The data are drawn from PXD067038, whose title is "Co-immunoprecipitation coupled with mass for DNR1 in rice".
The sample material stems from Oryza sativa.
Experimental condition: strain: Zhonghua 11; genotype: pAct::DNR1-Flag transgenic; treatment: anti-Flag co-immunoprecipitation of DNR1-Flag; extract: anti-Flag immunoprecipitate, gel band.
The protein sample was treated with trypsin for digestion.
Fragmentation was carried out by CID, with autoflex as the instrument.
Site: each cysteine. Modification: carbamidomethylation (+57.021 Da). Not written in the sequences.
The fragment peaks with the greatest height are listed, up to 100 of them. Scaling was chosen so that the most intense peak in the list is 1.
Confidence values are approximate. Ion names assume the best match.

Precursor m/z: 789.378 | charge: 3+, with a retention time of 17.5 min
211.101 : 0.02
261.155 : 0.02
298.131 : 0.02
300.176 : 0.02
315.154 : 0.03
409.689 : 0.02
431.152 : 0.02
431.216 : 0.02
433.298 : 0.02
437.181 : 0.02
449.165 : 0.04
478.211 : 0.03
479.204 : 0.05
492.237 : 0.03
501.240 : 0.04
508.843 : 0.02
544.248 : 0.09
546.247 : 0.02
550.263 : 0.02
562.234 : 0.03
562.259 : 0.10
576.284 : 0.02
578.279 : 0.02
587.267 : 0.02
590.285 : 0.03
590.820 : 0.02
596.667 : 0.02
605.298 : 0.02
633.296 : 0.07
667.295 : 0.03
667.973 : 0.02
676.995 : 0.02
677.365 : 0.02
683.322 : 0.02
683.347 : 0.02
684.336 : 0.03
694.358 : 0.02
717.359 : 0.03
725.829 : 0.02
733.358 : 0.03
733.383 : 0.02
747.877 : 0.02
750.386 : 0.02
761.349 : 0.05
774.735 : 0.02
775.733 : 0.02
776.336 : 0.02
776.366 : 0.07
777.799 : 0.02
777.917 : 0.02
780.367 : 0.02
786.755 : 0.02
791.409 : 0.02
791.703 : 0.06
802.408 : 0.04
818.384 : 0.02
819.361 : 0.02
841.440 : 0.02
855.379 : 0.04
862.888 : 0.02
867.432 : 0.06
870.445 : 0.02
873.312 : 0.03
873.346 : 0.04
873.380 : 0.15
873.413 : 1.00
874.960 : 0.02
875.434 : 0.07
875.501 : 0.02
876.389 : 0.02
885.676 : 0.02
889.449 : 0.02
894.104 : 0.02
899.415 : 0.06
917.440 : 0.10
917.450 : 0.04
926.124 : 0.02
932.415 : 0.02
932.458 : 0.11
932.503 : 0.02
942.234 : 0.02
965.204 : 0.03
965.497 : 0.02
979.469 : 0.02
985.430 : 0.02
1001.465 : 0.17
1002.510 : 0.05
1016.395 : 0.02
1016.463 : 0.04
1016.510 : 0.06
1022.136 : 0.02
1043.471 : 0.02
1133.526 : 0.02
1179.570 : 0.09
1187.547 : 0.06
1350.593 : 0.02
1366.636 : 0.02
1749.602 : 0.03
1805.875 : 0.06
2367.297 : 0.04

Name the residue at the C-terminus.
Lysine, symbol K.

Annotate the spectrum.
261.16	y2 +NK
550.26	y5 +AAM(+15.99)
776.37	y7 +PE
873.41	y8 +P
1001.47	y9 +Q
501.24	y9(2+)
1187.55	y10 +W
1350.59	y11 +Y
867.43	y15(2+)
449.17	b4
562.26	b5 +L
633.30	b6 +A
761.35	b7 +Q
818.38	b8 +G
917.44	b9 +V
1016.51	b10 +V
1179.57	b11 +Y
492.24	y9-18(2+)
667.30	y11-17(2+)
431.15	b4-18
544.25	b5-18
899.42	b9-18
605.30	a6
733.36	a7
889.45	a9
478.21	int(YWQ)

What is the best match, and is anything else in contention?
* DVM(+15.99)SLAQGVVYWQPPEAAM(+15.99)NK | 99%

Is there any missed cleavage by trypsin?
There are none.

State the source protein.
Os01g0178000 protein (P0509B06.2-1, A2ZPW5), residues 31 to 51.